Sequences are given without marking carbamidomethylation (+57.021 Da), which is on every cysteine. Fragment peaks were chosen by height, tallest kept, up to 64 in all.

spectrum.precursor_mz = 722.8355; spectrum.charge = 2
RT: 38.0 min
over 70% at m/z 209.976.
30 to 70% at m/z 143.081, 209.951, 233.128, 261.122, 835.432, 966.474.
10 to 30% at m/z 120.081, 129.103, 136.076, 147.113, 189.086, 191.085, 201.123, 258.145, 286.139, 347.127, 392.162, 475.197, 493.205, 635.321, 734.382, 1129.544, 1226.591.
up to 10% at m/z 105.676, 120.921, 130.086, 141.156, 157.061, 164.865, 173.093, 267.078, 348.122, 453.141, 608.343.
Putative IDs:
  SMPYMTVCSIQK (0.99)
Mods: only the fixed ones; Monoisotopic mass: 1443.6560 Da; Bonds covered: 7 of 11; Species: Dictyostelium discoideum
Peak identities:
ion	m/z
y1 +K	147.113
y5	635.321
y6 +V	734.382
y7 +T	835.432
y8 +M	966.474
y9 +Y	1129.544
y10 +P	1226.591
y1-H2O	129.103
y1-NH3	130.086
y2-NH3	258.145
a2	191.085
internal MPY	392.162
Imm-Y	136.076

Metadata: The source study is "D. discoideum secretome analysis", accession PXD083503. The sample derives from Dictyostelium discoideum. Digested with trypsin. These spectra were measured on Q Exactive.